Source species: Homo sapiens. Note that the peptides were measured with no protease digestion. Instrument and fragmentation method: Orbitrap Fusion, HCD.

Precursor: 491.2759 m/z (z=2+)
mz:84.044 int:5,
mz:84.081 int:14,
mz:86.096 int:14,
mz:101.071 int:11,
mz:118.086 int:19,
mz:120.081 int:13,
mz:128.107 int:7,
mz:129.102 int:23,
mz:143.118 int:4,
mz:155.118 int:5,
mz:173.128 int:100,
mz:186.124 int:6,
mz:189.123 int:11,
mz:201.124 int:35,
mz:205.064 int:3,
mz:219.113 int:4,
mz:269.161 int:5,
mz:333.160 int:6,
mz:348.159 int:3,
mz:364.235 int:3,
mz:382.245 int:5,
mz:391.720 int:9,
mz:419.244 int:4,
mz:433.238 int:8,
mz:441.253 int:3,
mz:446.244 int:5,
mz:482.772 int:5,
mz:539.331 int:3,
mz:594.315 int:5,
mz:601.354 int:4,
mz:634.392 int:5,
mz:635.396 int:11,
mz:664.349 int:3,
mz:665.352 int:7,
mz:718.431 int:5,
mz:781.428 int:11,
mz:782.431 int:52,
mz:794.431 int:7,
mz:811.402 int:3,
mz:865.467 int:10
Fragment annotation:
118.09	y1
189.12	y2
634.39	y6
781.43	y7
201.12	b2
348.16	b3
173.13	a2
186.12	int GK
205.06	int M[+15.9949]G
219.11	int FA
333.16	int M[+15.9949]GK
446.24	int M[+15.9949]GKI
84.08	immonium K-NH3
86.10	immonium L/I
120.08	immonium F
Likeliest peptide: TVM[+15.9949]GKIFAV 99%
Elemental formula: C45H76N10O12S
Calculated monoisotopic mass: 980.5365 Da
Share of listed intensity explained: 55%
Bond coverage: 4 of 8
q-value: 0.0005
Protein match: Kelch-like protein 8 (KLHL8, Q9P2G9)
Location: 551-559
Protein's organism: Homo sapiens
Neutral mass: 980.537 Da